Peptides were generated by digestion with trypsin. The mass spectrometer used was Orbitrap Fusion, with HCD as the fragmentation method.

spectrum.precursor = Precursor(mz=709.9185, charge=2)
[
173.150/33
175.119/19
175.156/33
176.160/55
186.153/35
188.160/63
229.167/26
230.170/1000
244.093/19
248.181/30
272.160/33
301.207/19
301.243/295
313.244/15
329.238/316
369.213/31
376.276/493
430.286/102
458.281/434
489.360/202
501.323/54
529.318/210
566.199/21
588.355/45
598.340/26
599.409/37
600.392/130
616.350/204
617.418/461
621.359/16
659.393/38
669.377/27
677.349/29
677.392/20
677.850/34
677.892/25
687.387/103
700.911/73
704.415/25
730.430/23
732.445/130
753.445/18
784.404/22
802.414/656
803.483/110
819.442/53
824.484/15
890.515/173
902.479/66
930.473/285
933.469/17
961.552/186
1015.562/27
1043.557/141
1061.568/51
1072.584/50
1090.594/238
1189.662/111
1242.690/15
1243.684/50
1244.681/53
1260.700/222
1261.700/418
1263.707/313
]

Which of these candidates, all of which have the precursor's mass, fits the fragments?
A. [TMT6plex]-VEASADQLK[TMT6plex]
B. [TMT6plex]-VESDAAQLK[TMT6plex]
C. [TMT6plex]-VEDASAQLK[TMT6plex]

A; [TMT6plex]-VEASADQLK[TMT6plex]. How many b and y ions does each candidate match? 16 for A, 10 for B and 10 for C.

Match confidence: very strong
Fragment assignments: y1 +K[TMT6plex] at 376.276; y2 +L at 489.360; y3 +Q at 617.418; y4 +D at 732.445; y5 +A at 803.483; y6 +S at 890.515; y7 +A at 961.552; y8 +E at 1090.594; b1 +[TMT6plex]-V at 329.238; b2 +E at 458.281; b3 +A at 529.318; b4 +S at 616.350; b5 +A at 687.387; b6 +D at 802.414; b7 +Q at 930.473; b8 +L at 1043.557; y3-18 at 599.409; y3-17 at 600.392; y8-18 at 1072.584; b4-18 at 598.340; b5-18 at 669.377; b6-18 at 784.404; a1 at 301.243; a2 at 430.286; a3 at 501.323; a4 at 588.355; a5 at 659.393; a7 at 902.479; a8 at 1015.562; parent-18^2 at 700.911; internal DQ at 244.093; tag ion at 230.170